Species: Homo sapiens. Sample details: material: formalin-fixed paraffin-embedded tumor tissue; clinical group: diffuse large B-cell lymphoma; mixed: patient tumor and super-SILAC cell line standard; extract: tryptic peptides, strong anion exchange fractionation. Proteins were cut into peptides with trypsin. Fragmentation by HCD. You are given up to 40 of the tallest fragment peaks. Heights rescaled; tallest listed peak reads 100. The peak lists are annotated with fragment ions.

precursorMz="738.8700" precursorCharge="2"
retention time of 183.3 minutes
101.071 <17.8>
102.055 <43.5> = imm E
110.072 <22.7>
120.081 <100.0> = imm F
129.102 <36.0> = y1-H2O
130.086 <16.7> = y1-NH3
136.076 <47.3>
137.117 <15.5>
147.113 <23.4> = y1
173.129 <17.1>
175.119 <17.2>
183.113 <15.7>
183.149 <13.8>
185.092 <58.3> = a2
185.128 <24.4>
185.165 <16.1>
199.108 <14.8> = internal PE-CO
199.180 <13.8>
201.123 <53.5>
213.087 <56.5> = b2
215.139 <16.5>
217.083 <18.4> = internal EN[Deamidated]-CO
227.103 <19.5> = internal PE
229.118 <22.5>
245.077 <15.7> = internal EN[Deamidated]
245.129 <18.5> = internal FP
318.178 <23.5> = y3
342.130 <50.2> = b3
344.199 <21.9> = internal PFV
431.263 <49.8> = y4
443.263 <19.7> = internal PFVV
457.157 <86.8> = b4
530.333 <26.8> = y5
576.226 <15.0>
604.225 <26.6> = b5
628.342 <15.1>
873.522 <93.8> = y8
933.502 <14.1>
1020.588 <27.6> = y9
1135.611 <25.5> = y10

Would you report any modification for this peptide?
Yes: deamidation on N4.

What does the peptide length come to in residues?
Residue count: 13.

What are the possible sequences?
DPEN[Deamidated]FPFVVLGNK
Conf.: secure
Next best: none close

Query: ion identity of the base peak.
The ion at m/z 120.081 is imm F, corresponding to the immonium ion of phenylalanine.

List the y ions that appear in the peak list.
y1, y3, y4, y5, y8, y9 and y10.